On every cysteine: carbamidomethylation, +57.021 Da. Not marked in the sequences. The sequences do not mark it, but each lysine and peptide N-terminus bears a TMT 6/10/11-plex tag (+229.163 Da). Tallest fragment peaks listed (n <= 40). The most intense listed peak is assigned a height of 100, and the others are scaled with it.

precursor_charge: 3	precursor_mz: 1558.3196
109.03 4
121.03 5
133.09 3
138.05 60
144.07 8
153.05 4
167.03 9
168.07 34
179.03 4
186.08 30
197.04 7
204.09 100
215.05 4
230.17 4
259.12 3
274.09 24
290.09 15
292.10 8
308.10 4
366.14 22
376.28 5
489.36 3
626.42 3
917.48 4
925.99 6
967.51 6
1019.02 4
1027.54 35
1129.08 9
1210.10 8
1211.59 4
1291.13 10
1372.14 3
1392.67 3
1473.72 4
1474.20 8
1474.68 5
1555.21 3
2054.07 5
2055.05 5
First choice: NENFNFTEHLK, glycosylated (about 2822 Da of glycan, composition uncertain)
Probability correct: 90%
Observed mass: 4671.937 Da
Fragment matches:
HexNAc fragment: 138.05
HexNAc fragment: 144.07
HexNAc-2H2O: 168.07
HexNAc-H2O: 186.08
HexNAc: 204.09
tag ion: 230.17
NeuGc-H2O: 290.09
NeuGc: 308.10
HexHexNAc: 366.14
y1: 376.28
y2: 489.36
y3: 626.42
Y0++: 925.99
Y1++: 1027.54
Y2++: 1129.08
Y3++: 1210.10
Y4++: 1291.13
Y5++: 1372.14
Y1: 2054.07

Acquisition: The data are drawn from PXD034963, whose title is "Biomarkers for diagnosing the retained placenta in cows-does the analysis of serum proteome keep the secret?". Organism(s): Bos taurus. Sample conditions: material: serum; time: 12-24 h after calving; mixed groups: retained placenta and physiologic puerperium samples plus pooled internal standard. Proteolytic enzyme: trypsin. Acquired on Q Exactive.